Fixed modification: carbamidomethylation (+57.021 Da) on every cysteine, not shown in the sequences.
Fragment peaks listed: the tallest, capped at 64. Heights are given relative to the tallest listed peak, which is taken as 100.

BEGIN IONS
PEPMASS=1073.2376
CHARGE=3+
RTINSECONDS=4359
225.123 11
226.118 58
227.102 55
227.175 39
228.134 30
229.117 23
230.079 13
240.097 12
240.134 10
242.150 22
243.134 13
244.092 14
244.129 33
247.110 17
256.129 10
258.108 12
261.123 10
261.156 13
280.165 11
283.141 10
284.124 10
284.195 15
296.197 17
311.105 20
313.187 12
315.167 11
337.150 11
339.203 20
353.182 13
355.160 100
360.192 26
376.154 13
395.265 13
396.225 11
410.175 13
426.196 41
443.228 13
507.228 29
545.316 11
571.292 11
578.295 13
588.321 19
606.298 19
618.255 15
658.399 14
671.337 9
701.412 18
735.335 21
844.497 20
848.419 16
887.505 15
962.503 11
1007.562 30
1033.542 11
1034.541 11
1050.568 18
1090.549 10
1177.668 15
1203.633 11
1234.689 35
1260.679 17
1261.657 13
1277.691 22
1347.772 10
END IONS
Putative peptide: unassigned

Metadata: Proteins were cut into peptides with trypsin. Note that fragmentation was by HCD.